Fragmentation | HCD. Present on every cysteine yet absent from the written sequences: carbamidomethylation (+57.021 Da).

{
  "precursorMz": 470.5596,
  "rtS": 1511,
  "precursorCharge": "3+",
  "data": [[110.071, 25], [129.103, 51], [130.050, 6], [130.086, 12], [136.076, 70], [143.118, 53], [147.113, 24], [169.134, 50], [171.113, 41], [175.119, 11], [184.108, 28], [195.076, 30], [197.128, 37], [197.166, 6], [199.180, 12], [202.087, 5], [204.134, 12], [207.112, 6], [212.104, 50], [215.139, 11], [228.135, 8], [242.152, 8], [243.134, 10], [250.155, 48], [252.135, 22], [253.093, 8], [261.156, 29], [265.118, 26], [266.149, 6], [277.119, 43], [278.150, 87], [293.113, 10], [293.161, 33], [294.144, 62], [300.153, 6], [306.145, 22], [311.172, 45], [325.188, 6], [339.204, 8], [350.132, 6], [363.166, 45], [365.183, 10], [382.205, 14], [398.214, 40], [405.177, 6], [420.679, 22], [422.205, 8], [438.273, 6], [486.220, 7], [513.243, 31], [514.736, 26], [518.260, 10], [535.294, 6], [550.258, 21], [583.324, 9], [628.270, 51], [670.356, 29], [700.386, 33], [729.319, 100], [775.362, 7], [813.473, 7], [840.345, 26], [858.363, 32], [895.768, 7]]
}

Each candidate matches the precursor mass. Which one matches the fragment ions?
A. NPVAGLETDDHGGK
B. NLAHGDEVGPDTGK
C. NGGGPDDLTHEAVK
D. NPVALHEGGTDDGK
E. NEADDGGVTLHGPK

A, i.e. NPVAGLETDDHGGK. Ion types: b and y; matched: 14 for A, 3 for B, 2 for C, 7 for D and 1 for E.

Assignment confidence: confident, 99%
Peak assignments: [(110.071, "imm H"), (129.103, "y1-H2O"), (130.086, "y1-NH3"), (143.118, "int(VA-CO)"), (147.113, "y1"), (169.134, "int(PV-CO)"), (171.113, "int(VA)"), (184.108, "a2"), (195.076, "b2-NH3"), (197.128, "int(PV)"), (204.134, "y2"), (212.104, "b2"), (215.139, "int(LE-CO)"), (228.135, "int(VAG)"), (242.152, "int(AGL)"), (243.134, "int(LE)"), (253.093, "int(DH)"), (261.156, "y3"), (293.161, "b3-H2O"), (294.144, "b3-NH3"), (300.153, "int(GLE)"), (311.172, "b3"), (325.188, "int(PVAG)"), (365.183, "b4-NH3"), (382.205, "b4"), (398.214, "y4"), (420.679, "y8-H2O++"), (422.205, "b5-NH3"), (438.273, "int(PVAGL)"), (486.220, "y9++"), (513.243, "y5"), (514.736, "y10++"), (535.294, "b6-NH3"), (550.258, "y11++"), (628.270, "y6"), (729.319, "y7"), (840.345, "y8-H2O"), (858.363, "y8")]